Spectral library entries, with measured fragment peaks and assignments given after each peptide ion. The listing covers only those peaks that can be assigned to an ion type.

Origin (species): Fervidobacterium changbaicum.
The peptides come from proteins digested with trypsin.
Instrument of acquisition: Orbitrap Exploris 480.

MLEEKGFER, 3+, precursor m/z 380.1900
120.081 14 F immonium
175.119 40 y1
186.123 47 int. KG
215.139 28 int. LE-CO
217.137 57 a2
243.134 22 int. LE
304.161 13 y2
310.165 10 y5-NH3++
318.677 13 y5++
383.197 7 y6++
438.714 50 y7-H2O++
447.720 12 y7++
451.231 15 y3
504.258 19 y8++
508.251 100 y4
636.345 34 y5
765.389 38 y6
894.430 15 y7
Match confidence: 99%

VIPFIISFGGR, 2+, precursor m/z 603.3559
120.081 8 F immonium
158.091 3 y1-NH3
175.119 4 y1
185.164 54 a2
199.180 4 int. II-CO
201.122 2 int. IS
213.159 14 b2
217.133 76 int. PF-CO
227.175 2 int. II
233.165 3 int. FI-CO
245.128 100 int. PF
261.159 3 int. FI
272.135 3 y3-NH3
289.164 6 y3
358.212 40 int. IPF
419.202 2 y4-NH3
436.230 10 y4
471.294 3 int. IPFI
497.278 27 y9++
506.236 3 y5-NH3
523.261 56 y5
558.328 2 int. PFIIS
619.323 3 y6-NH3
636.344 82 y6
749.429 98 y7
896.497 51 y8
976.523 2 y9-NH3
993.550 84 y9
Match confidence: 99%

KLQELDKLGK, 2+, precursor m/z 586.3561
129.102 100 y1-H2O
130.086 11 y1-NH3
147.113 16 y1
204.134 23 y2
242.187 7 b2
317.219 11 y3
445.314 9 y4
457.258 6 y8-NH3++
522.308 6 y9++
560.339 6 y5
577.352 6 prec-H2O++
577.850 11 prec-NH3++
727.401 12 b6
802.464 11 y7
855.498 8 b7
913.499 19 y8-NH3
930.530 18 y8
968.573 6 b8
1043.615 21 y9
Match confidence: 99%